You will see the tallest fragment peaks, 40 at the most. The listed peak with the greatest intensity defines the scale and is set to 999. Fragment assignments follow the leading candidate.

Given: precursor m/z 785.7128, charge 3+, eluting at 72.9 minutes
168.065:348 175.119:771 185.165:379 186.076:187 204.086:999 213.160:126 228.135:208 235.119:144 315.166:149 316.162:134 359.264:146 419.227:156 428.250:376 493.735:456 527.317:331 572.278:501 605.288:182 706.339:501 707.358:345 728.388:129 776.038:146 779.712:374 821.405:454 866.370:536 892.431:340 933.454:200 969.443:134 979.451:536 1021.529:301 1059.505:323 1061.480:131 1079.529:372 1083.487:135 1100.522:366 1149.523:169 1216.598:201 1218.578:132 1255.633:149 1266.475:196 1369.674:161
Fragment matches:
m/z 175.119: y1 +R
m/z 707.358: y7
m/z 821.405: y8 +N
m/z 1021.529: y10 +SL
m/z 1255.633: y12 +SF
m/z 1369.674: y13 +N
m/z 892.431: y16++ +REE
m/z 572.278: b6
m/z 728.388: b7 +R
m/z 493.735: b9++ +EE
m/z 1100.522: b10 +N
m/z 316.162: y3-NH3
m/z 969.443: b9-NH3
m/z 1083.487: b10-NH3
m/z 779.712: parent-H2O+++
m/z 315.166: int(SLN)
Peptide: RGVSGDREENSFSLNSSISSAR
Match confidence: probable
Chemical formula: C94H155N33O38 | Mass error: -1.9 ppm | Intensity explained: 41% | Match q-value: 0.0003 | Species: Mus musculus | Precursor neutral mass: 2354.117 Da | Residues whose order the peaks leave open: R1-D6, S11-F12, S13-L14, S16-A21

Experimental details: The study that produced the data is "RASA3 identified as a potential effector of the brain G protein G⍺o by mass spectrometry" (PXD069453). The sample was taken from Mus musculus. Recorded for this sample: material: whole brain lysate immunoprecipitate; treatment: anti-Gαo IP, GTPγS; dose: 100 µM nucleotide; extract: gel plug in-gel tryptic digest. Proteins were subjected to digestion with trypsin. These spectra were measured on Q Exactive Plus.